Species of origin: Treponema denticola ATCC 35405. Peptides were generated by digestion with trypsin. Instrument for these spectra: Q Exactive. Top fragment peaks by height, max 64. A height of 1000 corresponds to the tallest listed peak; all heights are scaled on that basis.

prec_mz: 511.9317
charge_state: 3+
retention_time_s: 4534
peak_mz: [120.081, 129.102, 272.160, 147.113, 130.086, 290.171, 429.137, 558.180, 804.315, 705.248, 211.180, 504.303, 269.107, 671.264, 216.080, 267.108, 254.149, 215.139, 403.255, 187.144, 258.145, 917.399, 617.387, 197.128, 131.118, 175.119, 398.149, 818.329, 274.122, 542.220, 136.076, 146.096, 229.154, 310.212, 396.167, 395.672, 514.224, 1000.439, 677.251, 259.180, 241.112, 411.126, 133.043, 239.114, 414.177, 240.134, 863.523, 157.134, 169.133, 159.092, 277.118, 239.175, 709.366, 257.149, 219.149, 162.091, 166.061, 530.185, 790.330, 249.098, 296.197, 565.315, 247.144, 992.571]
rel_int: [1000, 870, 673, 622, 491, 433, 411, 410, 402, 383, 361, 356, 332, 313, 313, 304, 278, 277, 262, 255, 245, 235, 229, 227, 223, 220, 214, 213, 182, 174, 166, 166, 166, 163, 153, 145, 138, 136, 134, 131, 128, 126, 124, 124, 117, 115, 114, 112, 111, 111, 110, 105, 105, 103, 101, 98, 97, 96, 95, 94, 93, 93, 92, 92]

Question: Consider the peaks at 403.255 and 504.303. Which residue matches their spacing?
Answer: Difference 101.048, in line with threonine (T) (residue mass 101.048).

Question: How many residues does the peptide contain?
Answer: 12 residues long.

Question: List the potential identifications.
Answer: IC[Carbamidomethyl]MHEFVLTLE[Methyl]K (confidence 0.90)

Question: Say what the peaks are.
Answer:
m/z 120.081: imm F
m/z 129.102: y(1)-H2O
m/z 130.086: y(1)-NH3
m/z 133.043: imm C(cam)
m/z 147.113: y(1)
m/z 272.160: y(2)-H2O
m/z 274.122: b(2)
m/z 290.171: y(2)
m/z 396.167: int(HEF-H2O)
m/z 398.149: int(MHE)
m/z 403.255: y(3)
m/z 414.177: int(HEF)
m/z 429.137: int(C[Carbamidomethyl]MH)
m/z 504.303: y(4)
m/z 514.224: a(4)
m/z 542.220: b(4)
m/z 558.180: int(C[Carbamidomethyl]MHE)
m/z 565.315: y(9)++
m/z 617.387: y(5)
m/z 671.264: b(5)
m/z 818.329: b(6)
m/z 863.523: y(7)
m/z 917.399: b(7)
m/z 992.571: y(8)